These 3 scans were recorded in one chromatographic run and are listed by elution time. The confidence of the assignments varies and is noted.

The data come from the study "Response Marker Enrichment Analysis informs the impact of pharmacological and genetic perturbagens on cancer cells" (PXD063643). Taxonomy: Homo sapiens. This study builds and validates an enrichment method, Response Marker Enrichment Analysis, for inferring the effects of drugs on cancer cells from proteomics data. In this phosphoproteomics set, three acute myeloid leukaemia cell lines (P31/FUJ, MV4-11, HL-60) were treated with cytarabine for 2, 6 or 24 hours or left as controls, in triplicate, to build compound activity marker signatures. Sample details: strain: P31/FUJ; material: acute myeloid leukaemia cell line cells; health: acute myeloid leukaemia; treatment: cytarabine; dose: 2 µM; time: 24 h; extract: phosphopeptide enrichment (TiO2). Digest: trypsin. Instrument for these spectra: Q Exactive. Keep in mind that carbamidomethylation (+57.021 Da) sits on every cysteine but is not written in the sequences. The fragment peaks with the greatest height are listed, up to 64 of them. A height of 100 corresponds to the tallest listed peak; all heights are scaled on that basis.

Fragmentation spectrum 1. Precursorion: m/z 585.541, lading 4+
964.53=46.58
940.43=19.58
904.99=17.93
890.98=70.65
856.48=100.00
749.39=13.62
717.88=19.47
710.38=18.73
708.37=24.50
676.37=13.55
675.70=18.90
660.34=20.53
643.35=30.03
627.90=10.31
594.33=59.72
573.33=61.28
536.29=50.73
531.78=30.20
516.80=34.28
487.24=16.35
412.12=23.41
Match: SEPFS[Phospho]PSLRPEPPKHPESIK
Estimated probability: 80%
Other candidates: S[Phospho]EPFSPSLRPEPPKHPESIK (5%)
Annotated peaks, taking the likeliest candidate: y5 = 573.33; y6 = 710.38; y9^2+ = 516.80; y15^2+ = 856.48; y18^3+ = 708.37; y16-98^2+ = 890.98; y17-98^2+ = 964.53

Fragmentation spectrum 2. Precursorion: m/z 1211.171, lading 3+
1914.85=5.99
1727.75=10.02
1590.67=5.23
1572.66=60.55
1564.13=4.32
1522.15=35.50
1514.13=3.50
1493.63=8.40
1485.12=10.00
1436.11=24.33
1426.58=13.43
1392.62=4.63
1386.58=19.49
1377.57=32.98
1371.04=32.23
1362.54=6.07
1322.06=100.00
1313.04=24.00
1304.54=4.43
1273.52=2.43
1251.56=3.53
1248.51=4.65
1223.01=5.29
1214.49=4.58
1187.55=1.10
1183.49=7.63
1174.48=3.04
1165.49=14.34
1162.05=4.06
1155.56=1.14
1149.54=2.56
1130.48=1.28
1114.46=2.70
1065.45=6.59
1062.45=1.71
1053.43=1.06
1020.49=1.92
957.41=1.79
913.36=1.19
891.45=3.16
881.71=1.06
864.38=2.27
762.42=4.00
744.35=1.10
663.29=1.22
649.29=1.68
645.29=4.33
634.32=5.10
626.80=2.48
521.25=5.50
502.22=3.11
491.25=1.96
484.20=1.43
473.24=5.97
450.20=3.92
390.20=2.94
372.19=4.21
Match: EFITGDVEPTDAESEWHS[Phospho]ENEEEEKLAGDMK
Estimated probability: 99%
Explained intensity: 79% | Stretches of unproven order: E1-I3, G5-D6, V7-D11, A12-E13, S14-W16, H17-E19, N20-E21, G28-K31
Annotated peaks: y4 = 450.20; y5 = 521.25; y6 = 634.32; y7 = 762.42; y8 = 891.45; y9 = 1020.49; y10 = 1149.54; y12 = 1392.62; y15^2+ = 913.36; y18^2+ = 1114.46; y20^2+ = 1214.49; y25^2+ = 1485.12; b3 = 390.20; b4 = 491.25; b6 = 663.29; b23^2+ = 1371.04; y14-98 = 1590.67; y15-98 = 1727.75; y15-98^2+ = 864.38; y16-98^2+ = 957.41; y18-98^2+ = 1065.45; y20-98^2+ = 1165.49; y21-98^2+ = 1223.01; y22-98^2+ = 1273.52; y23-17^2+ = 1362.54; y24-18^2+ = 1426.58; y25-98^2+ = 1436.11; y26-98^2+ = 1493.63; y27-98^2+ = 1522.15; y28-98^2+ = 1572.66; b3-18 = 372.19; b4-18 = 473.24; b6-18 = 645.29; b7-18 = 744.35; b13-18 = 1386.58; b23-98^2+ = 1322.06

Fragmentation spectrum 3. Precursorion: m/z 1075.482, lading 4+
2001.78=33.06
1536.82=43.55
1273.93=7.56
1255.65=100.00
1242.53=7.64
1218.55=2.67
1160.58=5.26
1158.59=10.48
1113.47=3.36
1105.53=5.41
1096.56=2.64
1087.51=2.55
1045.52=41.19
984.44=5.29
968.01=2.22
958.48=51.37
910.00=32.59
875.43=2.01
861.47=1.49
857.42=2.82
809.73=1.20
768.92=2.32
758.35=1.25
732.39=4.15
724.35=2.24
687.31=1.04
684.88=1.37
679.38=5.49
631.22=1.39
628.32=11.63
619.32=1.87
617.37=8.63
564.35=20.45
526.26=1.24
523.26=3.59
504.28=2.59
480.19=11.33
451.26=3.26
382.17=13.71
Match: SS[Phospho]PQPPEGLTEMEEEEEEEQDPGKPALPLSPEDLESLR
Estimated probability: 70%
Other candidates: S[Phospho]SPQPPEGLTEMEEEEEEEQDPGKPALPLSPEDLESLR (20%)
Annotated peaks, taking the likeliest candidate: y4 = 504.28; y5 = 617.37; y6 = 732.39; y8 = 958.48; y9 = 1045.52; y9^2+ = 523.26; y10 = 1158.59; y11 = 1255.65; y11^2+ = 628.32; y12^2+ = 684.88; y14 = 1536.82; y14^2+ = 768.92; y16^2+ = 861.47; y17^2+ = 910.00; y21^2+ = 1160.58; y34^3+ = 1273.93; y11-18^2+ = 619.32; b4-98 = 382.17; b9-98 = 875.43; b11-98 = 1105.53; internal-PGKPAL = 564.35